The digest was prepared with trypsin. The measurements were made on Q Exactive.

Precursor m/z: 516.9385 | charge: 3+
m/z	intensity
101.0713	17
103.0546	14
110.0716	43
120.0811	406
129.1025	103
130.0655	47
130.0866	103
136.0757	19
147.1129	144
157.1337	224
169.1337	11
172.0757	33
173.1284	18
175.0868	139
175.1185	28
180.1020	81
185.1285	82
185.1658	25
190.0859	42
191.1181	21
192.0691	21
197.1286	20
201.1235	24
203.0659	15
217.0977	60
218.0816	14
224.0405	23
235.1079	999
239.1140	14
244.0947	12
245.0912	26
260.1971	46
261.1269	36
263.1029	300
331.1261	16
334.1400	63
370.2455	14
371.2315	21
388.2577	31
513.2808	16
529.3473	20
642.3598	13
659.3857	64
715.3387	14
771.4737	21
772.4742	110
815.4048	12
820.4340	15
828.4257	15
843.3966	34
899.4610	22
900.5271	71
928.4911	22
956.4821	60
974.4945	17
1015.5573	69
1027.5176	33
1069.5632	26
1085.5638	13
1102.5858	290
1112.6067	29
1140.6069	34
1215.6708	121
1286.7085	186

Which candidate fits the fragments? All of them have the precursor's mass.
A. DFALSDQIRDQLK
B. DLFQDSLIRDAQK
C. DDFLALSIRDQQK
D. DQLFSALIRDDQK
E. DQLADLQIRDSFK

DFALSDQIRDQLK (A).

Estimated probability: 0.99
Marked peaks:
  101.0713 Q immonium
  120.0811 F immonium
  129.1025 y1-H2O
  130.0866 y1-NH3
  147.1129 y1
  157.1337 int. AL-CO
  173.1284 int. LS-CO
  185.1285 int. AL
  201.1235 int. LS
  203.0659 int. SD
  235.1079 a2
  244.0947 int. DQ
  245.0912 b2-H2O
  260.1971 y2
  263.1029 b2
  331.1261 int. SDQ
  334.1400 b3
  370.2455 y3-H2O
  371.2315 y3-NH3
  388.2577 y3
  513.2808 int. DQIR
  642.3598 y5-NH3
  659.3857 y5
  772.4742 y6
  900.5271 y7
  1015.5573 y8
  1085.5638 y9-NH3
  1102.5858 y9
  1215.6708 y10
  1286.7085 y11